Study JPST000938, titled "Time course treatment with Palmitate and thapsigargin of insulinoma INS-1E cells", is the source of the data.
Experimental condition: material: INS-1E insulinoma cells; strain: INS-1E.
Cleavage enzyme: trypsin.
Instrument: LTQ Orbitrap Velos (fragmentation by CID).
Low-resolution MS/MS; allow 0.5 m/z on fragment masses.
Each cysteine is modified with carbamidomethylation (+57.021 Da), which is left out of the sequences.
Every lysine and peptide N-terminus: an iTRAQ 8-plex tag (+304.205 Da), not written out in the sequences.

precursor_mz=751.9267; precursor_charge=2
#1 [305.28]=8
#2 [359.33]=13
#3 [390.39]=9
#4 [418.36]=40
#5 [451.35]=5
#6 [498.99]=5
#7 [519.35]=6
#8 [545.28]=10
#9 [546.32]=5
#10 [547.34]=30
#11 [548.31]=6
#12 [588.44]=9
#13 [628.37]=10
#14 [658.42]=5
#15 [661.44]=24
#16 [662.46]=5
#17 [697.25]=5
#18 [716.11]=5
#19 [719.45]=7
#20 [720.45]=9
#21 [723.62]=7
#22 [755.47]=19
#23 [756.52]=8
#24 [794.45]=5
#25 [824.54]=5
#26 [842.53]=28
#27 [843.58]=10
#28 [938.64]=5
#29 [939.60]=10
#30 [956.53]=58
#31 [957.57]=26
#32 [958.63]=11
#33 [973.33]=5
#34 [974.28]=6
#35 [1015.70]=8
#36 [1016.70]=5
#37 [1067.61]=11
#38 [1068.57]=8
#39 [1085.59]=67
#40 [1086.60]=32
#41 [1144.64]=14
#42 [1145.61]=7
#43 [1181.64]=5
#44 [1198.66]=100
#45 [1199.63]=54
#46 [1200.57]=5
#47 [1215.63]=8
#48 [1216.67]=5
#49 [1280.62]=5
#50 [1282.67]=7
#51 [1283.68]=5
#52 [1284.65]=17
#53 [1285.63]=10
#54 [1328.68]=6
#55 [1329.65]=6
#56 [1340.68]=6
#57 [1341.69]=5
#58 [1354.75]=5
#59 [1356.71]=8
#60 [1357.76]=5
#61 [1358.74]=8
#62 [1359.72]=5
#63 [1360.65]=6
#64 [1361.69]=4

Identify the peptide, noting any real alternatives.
{"LENSPLGEALR": "99%"}

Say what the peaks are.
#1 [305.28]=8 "unknown"
#2 [359.33]=13 "y3"
#3 [390.39]=9 "a1"
#4 [418.36]=40 "b1"
#5 [451.35]=5 "unknown"
#6 [498.99]=5 "unknown"
#7 [519.35]=6 "a2"
#8 [545.28]=10 "y5"
#9 [546.32]=5 "unknown"
#10 [547.34]=30 "b2"
#11 [548.31]=6 "b2 isotope"
#12 [588.44]=9 "unknown"
#13 [628.37]=10 "unknown"
#14 [658.42]=5 "y6"
#15 [661.44]=24 "b3"
#16 [662.46]=5 "b3 isotope"
#17 [697.25]=5 "unknown"
#18 [716.11]=5 "unknown"
#19 [719.45]=7 "unknown"
#20 [720.45]=9 "a4"
#21 [723.62]=7 "unknown"
#22 [755.47]=19 "y7"
#23 [756.52]=8 "y7 isotope"
#24 [794.45]=5 "unknown"
#25 [824.54]=5 "y8-H2O"
#26 [842.53]=28 "y8"
#27 [843.58]=10 "y8 isotope"
#28 [938.64]=5 "y9-H2O"
#29 [939.60]=10 "y9-NH3"
#30 [956.53]=58 "y9"
#31 [957.57]=26 "y9 isotope"
#32 [958.63]=11 "b6"
#33 [973.33]=5 "unknown"
#34 [974.28]=6 "unknown"
#35 [1015.70]=8 "b7"
#36 [1016.70]=5 "b7 isotope"
#37 [1067.61]=11 "y10-H2O"
#38 [1068.57]=8 "unknown"
#39 [1085.59]=67 "y10"
#40 [1086.60]=32 "y10 isotope"
#41 [1144.64]=14 "b8"
#42 [1145.61]=7 "b8 isotope"
#43 [1181.64]=5 "unknown"
#44 [1198.66]=100 "b9-NH3"
#45 [1199.63]=54 "b9-NH3 isotope"
#46 [1200.57]=5 "unknown"
#47 [1215.63]=8 "b9"
#48 [1216.67]=5 "b9 isotope"
#49 [1280.62]=5 "unknown"
#50 [1282.67]=7 "unknown"
#51 [1283.68]=5 "unknown"
#52 [1284.65]=17 "unknown"
#53 [1285.63]=10 "unknown"
#54 [1328.68]=6 "b10"
#55 [1329.65]=6 "b10 isotope"
#56 [1340.68]=6 "unknown"
#57 [1341.69]=5 "unknown"
#58 [1354.75]=5 "unknown"
#59 [1356.71]=8 "unknown"
#60 [1357.76]=5 "unknown"
#61 [1358.74]=8 "unknown"
#62 [1359.72]=5 "unknown"
#63 [1360.65]=6 "unknown"
#64 [1361.69]=4 "unknown"

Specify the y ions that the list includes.
y3, y5, y6, y7, y8, y9 and y10.